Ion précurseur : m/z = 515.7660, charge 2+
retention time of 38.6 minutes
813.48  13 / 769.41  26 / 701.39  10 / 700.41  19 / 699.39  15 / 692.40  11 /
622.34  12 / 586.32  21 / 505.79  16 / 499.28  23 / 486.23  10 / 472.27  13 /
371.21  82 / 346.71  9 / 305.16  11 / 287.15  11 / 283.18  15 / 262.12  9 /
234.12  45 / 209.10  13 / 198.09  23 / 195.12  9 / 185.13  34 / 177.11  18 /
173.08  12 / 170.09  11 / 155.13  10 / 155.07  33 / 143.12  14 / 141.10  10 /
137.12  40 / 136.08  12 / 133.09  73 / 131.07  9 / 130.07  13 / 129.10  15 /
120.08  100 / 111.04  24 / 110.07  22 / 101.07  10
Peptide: NFFK[Label:13C(6)15N(2)]DWR[Label:13C(6)15N(4)], 99%
PTMs: a heavy SILAC label on K4 and a heavy SILAC label on R7
Formula: C37[13C]12H65N7[15N]6O11
Monoisotopic mass: 1029.5151 Da
Measured neutral mass: 1029.517 Da
Ions assigned:
y1: 185.13
y2: 371.21
y3: 486.23
y4: 622.34
y5: 769.41
b2: 262.12
a2: 234.12
Imm-F: 120.08

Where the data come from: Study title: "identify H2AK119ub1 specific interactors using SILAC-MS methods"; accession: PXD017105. The biological material was derived from Homo sapiens. Sample details: strain: HEK293T; material: nuclear extract pull-down; extract: mononucleosome pull-down, in-gel digest; bait: H2AK119ub1 mononucleosome and unmodified H2A mononucleosome mixed. The protease used was trypsin. MS/MS on Q Exactive, fragmentation by HCD.